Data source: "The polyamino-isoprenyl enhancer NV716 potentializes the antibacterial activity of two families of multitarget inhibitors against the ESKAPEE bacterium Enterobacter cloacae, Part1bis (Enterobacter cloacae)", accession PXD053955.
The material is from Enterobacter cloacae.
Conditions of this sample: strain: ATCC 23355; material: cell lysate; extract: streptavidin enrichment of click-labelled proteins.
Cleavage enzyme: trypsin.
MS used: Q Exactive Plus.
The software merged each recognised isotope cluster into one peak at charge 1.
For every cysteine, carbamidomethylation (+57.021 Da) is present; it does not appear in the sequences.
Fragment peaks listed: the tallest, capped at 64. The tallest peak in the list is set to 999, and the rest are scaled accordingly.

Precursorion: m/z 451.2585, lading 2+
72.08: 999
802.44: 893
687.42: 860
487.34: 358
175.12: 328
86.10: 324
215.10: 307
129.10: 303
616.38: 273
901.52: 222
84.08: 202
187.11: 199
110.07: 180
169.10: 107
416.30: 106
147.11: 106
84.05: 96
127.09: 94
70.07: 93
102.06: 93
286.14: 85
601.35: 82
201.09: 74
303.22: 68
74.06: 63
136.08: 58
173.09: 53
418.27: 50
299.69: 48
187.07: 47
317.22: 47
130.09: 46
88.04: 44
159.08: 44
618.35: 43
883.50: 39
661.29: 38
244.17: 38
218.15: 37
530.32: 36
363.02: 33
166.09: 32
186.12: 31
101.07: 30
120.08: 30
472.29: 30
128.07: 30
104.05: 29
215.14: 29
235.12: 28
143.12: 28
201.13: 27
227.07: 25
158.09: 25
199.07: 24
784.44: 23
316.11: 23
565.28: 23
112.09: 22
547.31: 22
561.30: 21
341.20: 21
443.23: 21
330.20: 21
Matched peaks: imm. V 72.08 | imm. E-H2O 84.05 | imm. K-NH3 84.08 | imm. L/I 86.10 | imm. D 88.04 | imm. E 102.06 | imm. R-NH3 112.09 | y1-NH3 158.09 | DA-CO internal 159.08 | AE-CO internal 173.09 | y1 175.12 | DA internal 187.07 | a2 187.11 | AE internal 201.09 | b2 215.10 | y4^2 244.17 | b3 286.14 | y5-H2O^2 299.69 | y2 303.22 | DAE internal 316.11 | y3 416.30 | y4 487.34 | y5 616.38 | y6 687.42 | y7-H2O 784.44 | y7 802.44 | p 901.52
Match: VDAEALKR 99%
Calculated mass: 900.5029 Da
Intensity explained: 75%
Source protein: Aspartate--ammonia ligase (asnA, A0A7H8UCI1)
Protein positions: 256-263
Species: Enterobacter cloacae
Observed mass: 900.502 Da
Order not shown by the fragments: none